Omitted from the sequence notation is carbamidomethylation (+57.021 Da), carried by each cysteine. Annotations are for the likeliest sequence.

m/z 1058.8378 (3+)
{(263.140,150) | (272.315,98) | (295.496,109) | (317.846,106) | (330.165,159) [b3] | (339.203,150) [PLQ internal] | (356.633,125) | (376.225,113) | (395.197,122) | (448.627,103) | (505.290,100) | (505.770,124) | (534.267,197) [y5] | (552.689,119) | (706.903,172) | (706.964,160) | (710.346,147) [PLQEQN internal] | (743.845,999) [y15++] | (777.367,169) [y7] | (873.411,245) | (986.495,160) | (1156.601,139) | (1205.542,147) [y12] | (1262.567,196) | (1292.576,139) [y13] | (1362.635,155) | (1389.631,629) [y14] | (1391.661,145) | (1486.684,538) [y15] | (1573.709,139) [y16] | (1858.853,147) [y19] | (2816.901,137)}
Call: SEIPLQEQNYLAVDSPPSGGGWAGWGSWGK selected as M+1
Confidence in the match: fairly confident, 90%
Modified residues: none; Molecular formula: C144H205N37O45; Bonds covered: 9 of 29; Protein match: Protein NOXP20 (FAM114A1, Q8IWE2); Protein positions: 106-135; Order not fixed by the main ion series: S1-I3, P4-L11, A12-D14, G19-A23, G24-W25, G26-K30

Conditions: Biological source: Homo sapiens. Experimental condition: strain: primary adipose-derived stem cells; medium: StemPro E8 serum- and albumin-free medium; time: 24 h preconditioning; method: nanoUPLC C18 reversed phase, Q Exactive Plus, positive mode, label-free. The digest was prepared with trypsin. Dissociation method: HCD.